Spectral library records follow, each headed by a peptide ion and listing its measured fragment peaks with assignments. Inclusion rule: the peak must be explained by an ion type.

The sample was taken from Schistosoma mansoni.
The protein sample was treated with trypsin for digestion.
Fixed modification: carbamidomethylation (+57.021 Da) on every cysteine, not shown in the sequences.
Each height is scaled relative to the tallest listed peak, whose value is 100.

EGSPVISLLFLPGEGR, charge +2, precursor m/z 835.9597
- 120.081, 7% <F immonium>
- 169.133, 28% <PV-28 internal>
- 175.119, 9% <y1>
- 185.092, 5% <SP internal>
- 197.128, 27% <PV internal>
- 201.123, 6% <IS internal>
- 232.140, 16% <y2>
- 256.092, 5% <b3-18>
- 266.149, 6% <SPV-18 internal>
- 284.124, 6% <PGE internal>
- 284.160, 6% <SPV internal>
- 310.212, 10% <PVI internal>
- 314.208, 7% <ISL internal>
- 353.145, 9% <b4-18>
- 397.246, 6% <SPVI internal>
- 442.230, 4% <a5>
- 452.213, 15% <b5-18>
- 470.224, 11% <b5>
- 498.230, 19% <y5-17>
- 515.258, 67% <y5>
- 565.298, 6% <b6-18>
- 628.340, 29% <y6>
- 652.330, 4% <b7-18>
- 775.408, 56% <y7>
- 888.492, 56% <y8>
- 1001.576, 30% <y9>
- 1088.608, 100% <y10>
- 1201.692, 67% <y11>
- 1300.769, 10% <y12>
- 1397.809, 10% <y13>
How sure: secure, 99%

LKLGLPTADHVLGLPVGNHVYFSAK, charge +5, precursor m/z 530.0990
- 201.123, 68% <y2-17>
- 218.150, 29% <y2>
- 242.186, 26% <b2>
- 305.182, 33% <y3>
- 309.131, 15% <GNH internal>
- 355.270, 13% <b3>
- 412.292, 27% <b4>
- 452.251, 25% <y4>
- 505.251, 33% <PVGNH internal>
- 522.230, 26% <PTADH internal>
- 525.376, 15% <b5>
- 615.314, 100% <y5>
- 621.297, 23% <PTADHV internal>
- 714.382, 45% <y6>
- 1022.504, 72% <y9>
- 1121.575, 14% <y10>
- 1218.623, 30% <y11>
How sure: secure, 99%